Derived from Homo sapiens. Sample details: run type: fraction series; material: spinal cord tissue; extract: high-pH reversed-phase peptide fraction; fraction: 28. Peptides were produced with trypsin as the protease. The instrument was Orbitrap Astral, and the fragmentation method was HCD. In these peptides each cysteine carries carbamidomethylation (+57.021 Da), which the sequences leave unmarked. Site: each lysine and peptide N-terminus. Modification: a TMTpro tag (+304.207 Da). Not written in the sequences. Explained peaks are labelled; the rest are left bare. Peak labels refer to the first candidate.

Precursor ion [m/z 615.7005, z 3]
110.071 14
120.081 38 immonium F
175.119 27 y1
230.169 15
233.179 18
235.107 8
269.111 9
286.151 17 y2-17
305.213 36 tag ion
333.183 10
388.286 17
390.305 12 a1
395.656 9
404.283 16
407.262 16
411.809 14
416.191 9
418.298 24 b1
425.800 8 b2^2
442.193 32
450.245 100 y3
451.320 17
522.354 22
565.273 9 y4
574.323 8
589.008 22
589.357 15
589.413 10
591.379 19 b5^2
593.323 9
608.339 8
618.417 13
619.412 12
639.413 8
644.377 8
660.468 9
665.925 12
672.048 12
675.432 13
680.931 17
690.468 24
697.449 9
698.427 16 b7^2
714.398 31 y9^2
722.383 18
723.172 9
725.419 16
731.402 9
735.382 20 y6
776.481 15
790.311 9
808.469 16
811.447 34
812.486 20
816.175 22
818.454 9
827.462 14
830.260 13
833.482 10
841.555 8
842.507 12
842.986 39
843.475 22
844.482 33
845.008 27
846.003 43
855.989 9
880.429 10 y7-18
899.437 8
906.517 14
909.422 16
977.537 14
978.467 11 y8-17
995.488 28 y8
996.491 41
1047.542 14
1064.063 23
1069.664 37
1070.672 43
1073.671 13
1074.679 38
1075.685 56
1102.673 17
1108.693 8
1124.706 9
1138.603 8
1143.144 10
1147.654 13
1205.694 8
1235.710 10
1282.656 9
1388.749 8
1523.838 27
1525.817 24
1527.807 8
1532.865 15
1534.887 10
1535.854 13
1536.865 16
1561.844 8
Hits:
1. LKPYAVDFQR | firm
Modified residues: only the fixed ones | Precursor error: -0.5 ppm | Matched intensity: 23% | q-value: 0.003 | Protein match: 1,4-alpha-glucan-branching enzyme (GBE1, Q04446) | Neutral mass: 1844.080 Da | Peptide ends: one end was not made by the enzyme | Order not shown by the fragments: P3-Y4, F8-Q9